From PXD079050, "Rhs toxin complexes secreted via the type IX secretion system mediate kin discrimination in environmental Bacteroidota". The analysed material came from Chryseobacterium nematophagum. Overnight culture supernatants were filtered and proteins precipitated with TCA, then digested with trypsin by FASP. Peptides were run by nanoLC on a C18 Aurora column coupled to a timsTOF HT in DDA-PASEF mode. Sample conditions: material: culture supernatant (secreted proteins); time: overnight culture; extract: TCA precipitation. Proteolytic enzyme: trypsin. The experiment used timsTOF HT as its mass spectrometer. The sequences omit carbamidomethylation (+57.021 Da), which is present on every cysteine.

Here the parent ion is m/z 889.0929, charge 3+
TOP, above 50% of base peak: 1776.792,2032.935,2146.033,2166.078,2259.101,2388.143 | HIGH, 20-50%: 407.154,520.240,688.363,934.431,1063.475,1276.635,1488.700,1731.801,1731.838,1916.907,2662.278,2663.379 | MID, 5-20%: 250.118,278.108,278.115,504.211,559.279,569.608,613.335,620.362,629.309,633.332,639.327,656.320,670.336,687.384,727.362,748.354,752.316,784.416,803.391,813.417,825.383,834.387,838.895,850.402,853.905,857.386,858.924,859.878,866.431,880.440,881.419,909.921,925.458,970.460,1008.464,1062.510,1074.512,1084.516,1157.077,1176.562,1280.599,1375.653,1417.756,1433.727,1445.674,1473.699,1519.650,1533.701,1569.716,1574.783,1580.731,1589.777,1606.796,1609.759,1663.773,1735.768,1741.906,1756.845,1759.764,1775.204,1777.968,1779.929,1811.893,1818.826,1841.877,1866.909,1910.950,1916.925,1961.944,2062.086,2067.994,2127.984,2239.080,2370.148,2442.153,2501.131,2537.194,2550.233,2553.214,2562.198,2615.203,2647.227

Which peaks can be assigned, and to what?
688.363 (y7), 803.391 (y8 +D), 934.431 (y9 +M), 1063.475 (y10 +E), 1176.562 (y11 +L), 1533.701 (y14 +PME), 1818.826 (y16 +RE), 909.921 (y16(2+)), 2032.935 (y18 +DV), 2146.033 (y19 +I), 2259.101 (y20 +L), 2388.143 (y21 +E), 278.115 (b2 +NY), 407.154 (b3 +E), 520.240 (b4 +L), 633.332 (b5 +I), 748.354 (b6 +D), 1731.838 (b14), 866.431 (b14(2+)), 613.335 (y6-H2O), 1008.464 (y18-NH3(2+)), 2127.984 (y19-H2O), 2370.148 (y21-H2O), 2501.131 (b22-H2O), 250.118 (a2)

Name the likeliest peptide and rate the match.
NYELIDVREPMELEMDGNIEGAK
Match confidence: confident, 99%
Not ruled out: none close

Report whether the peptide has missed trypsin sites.
n = 1; after R8.

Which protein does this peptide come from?
Rhodanese-like domain-containing protein (D1632_14205, A0A3M7L805), residues 11 to 33 (other genes whose proteins hold it: 1).

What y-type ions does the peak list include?
y7, y8, y9, y10, y11, y14, y16, y18, y19, y20 and y21.

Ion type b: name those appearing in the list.
b2, b3, b4, b5, b6 and b14.